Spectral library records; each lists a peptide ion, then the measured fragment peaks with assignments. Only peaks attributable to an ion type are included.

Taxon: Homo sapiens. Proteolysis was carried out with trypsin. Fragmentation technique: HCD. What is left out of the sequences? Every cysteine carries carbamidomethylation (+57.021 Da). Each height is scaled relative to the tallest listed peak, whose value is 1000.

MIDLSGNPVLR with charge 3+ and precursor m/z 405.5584
ion 169.134: 106 <internal-PV-CO>
ion 172.073: 69 <internal-GN>
ion 175.120: 165 <y_1>
ion 183.114: 23 <internal-LS-H2O>
ion 197.130: 58 <internal-PV>
ion 201.124: 225 <internal-LS>
ion 217.138: 562 <a_2>
ion 229.119: 88 <internal-ID>
ion 242.667: 471 <y_4(2+)>
ion 245.133: 89 <b_2>
ion 271.178: 67 <y_2-NH3>
ion 288.204: 277 <y_2>
ion 298.141: 29 <internal-DLS-H2O>
ion 316.152: 24 <internal-DLS>
ion 360.159: 204 <b_3>
ion 387.272: 230 <y_3>
ion 467.302: 63 <y_4-NH3>
ion 484.326: 1000 <y_4>
ion 655.390: 65 <y_6>
ion 725.397: 24 <y_7-NH3>
ion 742.422: 153 <y_7>
Reliability: secure, 99%

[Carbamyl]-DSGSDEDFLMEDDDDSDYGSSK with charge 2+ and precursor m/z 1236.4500
ion 147.113: 216 <y_1>
ion 234.145: 287 <y_2>
ion 245.076: 105 <internal-DE>
ion 285.082: 242 <b_3-H2O>
ion 321.176: 223 <y_3>
ion 347.120: 310 <internal-SGSD>
ion 372.114: 112 <b_4-H2O>
ion 378.198: 831 <y_4>
ion 390.125: 190 <b_4>
ion 487.142: 113 <b_5-H2O>
ion 541.261: 635 <y_5>
ion 616.185: 179 <b_6-H2O>
ion 634.193: 107 <b_6>
ion 656.286: 232 <y_6>
ion 731.212: 402 <b_7-H2O>
ion 743.321: 391 <y_7>
ion 749.221: 276 <b_7>
ion 858.339: 176 <y_8>
ion 896.290: 313 <b_8>
ion 973.374: 111 <y_9>
ion 1088.396: 304 <y_10>
ion 1203.425: 733 <y_11>
ion 1314.452: 223 <y_12-H2O>
ion 1332.471: 856 <y_12>
ion 1463.514: 1000 <y_13>
ion 1576.601: 479 <y_14>
Reliability: secure, 99%

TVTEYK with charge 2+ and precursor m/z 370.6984
ion 129.104: 112 <y_1-H2O>
ion 130.088: 41 <y_1-NH3>
ion 136.077: 70 <Imm-Y>
ion 147.114: 85 <y_1>
ion 173.130: 1000 <a_2>
ion 201.125: 136 <b_2>
ion 203.105: 38 <internal-TE-CO>
ion 231.100: 153 <internal-TE>
ion 292.168: 49 <y_2-H2O>
ion 310.179: 494 <y_2>
ion 361.692: 25 <parent-H2O(2+)>
ion 394.167: 37 <internal-TEY>
ion 421.214: 40 <y_3-H2O>
ion 439.224: 47 <y_3>
ion 540.271: 669 <y_4>
ion 621.331: 25 <y_5-H2O>
ion 639.340: 75 <y_5>
Reliability: secure, 99%